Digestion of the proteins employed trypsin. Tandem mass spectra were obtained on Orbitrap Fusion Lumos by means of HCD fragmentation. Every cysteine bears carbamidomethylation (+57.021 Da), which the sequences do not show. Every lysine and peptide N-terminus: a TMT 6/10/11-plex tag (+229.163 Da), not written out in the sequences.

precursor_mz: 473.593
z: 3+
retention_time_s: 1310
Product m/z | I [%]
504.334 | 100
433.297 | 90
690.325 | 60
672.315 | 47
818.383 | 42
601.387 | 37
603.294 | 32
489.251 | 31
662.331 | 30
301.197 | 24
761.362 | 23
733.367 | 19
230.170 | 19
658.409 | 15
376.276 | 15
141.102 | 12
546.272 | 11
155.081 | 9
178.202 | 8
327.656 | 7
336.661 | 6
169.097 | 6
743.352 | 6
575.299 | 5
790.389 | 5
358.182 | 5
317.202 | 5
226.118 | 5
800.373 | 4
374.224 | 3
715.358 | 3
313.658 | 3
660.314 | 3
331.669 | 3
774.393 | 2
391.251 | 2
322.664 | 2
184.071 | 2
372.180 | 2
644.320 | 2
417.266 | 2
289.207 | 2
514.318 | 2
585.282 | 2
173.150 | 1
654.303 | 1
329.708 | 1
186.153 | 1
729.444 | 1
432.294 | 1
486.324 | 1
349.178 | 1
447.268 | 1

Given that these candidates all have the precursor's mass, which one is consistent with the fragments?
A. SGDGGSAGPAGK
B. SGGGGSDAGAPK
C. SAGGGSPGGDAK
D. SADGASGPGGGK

A; SGDGGSAGPAGK. Count the b and y ions that match: 16 for A, 6 for B, 2 for C and 3 for D.

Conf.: 99%
Fragment ions: y1 376.28 | y2 433.30 | y3 504.33 | y4 601.39 | y4^2+ 301.20 | y5 658.41 | y5^2+ 329.71 | y6 729.44 | b1 317.20 | b2 374.22 | b3 489.25 | b4 546.27 | b5 603.29 | b6 690.33 | b7 761.36 | b8 818.38 | y3-18 486.32 | b5-18 585.28 | b6-18 672.32 | b7-18 743.35 | b8-18 800.37 | a1 289.21 | a5 575.30 | a6 662.33 | a7 733.37 | a8 790.39 | int(PA-28) 141.10 | int(GP) 155.08 | int(PA) 169.10 | int(AGP) 226.12 | intact tag 230.17